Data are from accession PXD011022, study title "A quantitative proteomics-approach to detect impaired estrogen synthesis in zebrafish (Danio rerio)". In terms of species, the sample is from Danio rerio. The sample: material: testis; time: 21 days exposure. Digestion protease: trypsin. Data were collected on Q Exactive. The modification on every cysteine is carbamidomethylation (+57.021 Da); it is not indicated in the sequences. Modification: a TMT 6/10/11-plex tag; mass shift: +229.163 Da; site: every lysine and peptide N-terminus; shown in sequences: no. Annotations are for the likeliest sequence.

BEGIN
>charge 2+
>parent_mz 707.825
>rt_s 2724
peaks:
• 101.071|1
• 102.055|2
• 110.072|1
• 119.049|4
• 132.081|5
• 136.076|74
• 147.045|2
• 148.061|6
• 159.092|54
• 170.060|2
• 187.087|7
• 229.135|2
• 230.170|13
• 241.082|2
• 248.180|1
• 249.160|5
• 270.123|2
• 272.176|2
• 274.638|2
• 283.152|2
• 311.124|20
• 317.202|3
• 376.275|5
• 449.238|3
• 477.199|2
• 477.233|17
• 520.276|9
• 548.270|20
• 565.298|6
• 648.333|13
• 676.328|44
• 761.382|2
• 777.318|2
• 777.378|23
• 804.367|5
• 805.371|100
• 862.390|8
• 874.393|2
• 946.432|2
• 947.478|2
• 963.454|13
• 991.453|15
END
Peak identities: 148.06 y1, 311.12 y2, 317.20 b1, 477.23 b2, 548.27 b3, 676.33 b4, 805.37 b5, 991.45 b6, 449.24 a2, 520.28 a3, 648.33 a4, 777.38 a5, 963.45 a6, 101.07 imm Q, 102.06 imm E, 136.08 imm Y, 159.09 imm W, 230.17 cleaved tag
Proposed sequence: SCAQEWIYE
P(correct): 0.99
Mods: only the fixed ones
Molecular formula: C60[13C]4H92N13[15N]O20S
Intensity explained: 85%
Backbone bonds with an ion: 8 of 8
Source protein: Nucleoside diphosphate kinase (nme2b.2, Q7SXL4)
Location: 145-153
Neutral mass: 1413.635 Da
Order taken from the database: none